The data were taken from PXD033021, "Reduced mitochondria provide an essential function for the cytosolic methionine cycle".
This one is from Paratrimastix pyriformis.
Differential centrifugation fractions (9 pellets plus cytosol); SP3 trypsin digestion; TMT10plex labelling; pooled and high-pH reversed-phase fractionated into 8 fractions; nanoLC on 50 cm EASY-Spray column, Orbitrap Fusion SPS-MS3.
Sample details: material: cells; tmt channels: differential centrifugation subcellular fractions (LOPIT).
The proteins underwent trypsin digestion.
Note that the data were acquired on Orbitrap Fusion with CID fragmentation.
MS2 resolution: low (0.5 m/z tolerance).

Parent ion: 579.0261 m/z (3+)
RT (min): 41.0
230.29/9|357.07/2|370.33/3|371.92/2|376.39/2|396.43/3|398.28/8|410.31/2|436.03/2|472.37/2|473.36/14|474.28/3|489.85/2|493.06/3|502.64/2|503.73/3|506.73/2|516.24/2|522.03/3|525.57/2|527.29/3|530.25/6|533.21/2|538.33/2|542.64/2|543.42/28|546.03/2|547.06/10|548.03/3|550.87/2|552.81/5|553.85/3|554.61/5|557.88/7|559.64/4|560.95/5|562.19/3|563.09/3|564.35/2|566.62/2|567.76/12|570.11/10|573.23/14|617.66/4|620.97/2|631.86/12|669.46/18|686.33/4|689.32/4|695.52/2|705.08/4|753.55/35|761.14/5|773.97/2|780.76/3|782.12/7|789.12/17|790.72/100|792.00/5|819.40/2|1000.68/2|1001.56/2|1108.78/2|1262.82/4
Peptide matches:
1. K(+229.16)DAGLPNAHLLK(+229.16) | 45%
Measured neutral mass: 1734.056 Da
Fragment matches:
m/z 573.23: precursor-H2O³⁺
m/z 473.36: b2
m/z 567.76: y8²⁺ or b9²⁺
m/z 631.86: y10²⁺
m/z 689.32: y11²⁺
m/z 1262.82: y10
m/z 370.33: y4²⁺
m/z 527.29: b3-NH3
m/z 474.28: b2 13C
m/z 472.37: y2-NH3
m/z 376.39: y1